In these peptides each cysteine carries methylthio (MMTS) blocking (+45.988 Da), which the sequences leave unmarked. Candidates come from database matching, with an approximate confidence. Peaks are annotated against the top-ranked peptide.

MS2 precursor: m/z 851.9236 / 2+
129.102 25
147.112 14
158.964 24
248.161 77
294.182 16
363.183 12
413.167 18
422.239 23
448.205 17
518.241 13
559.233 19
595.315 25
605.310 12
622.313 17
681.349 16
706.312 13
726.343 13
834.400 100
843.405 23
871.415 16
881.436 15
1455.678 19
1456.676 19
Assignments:
- y1, 147.112
- y2, 248.161
- y3, 363.183
- y5, 605.310
- y7, 871.415
- b12, 1455.678
- y1-H2O, 129.102
- p-NH3 2+, 843.405
- b12 iso1, 1456.676
Candidates:
#1 KDFNQAKHEEIDTK (0.90)
Modified residues: none
Formula: C73H115N21O26
Theoretical neutral mass: 1701.8322 Da
Precursor mass error: +0.3 ppm
Backbone bonds with an ion: 5 of 13
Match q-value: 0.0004
Observed mass: 1701.833 Da
Residues whose order the peaks leave open: K1-K7, H8-E9, E10-I11

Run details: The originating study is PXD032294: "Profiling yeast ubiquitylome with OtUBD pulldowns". The analysed material came from Saccharomyces cerevisiae. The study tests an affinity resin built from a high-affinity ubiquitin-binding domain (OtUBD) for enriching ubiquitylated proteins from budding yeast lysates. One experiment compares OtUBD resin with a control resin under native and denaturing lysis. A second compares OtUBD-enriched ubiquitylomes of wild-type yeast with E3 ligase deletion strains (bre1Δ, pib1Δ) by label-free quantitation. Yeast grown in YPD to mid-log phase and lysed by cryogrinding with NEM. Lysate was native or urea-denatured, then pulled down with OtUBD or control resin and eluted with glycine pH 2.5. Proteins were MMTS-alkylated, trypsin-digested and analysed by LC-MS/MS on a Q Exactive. Recorded for this sample: material: whole cell lysate, affinity pulldown eluate; medium: YPD; time: mid-exponential phase. Protein cleavage by trypsin. What were the spectra measured on? Q Exactive.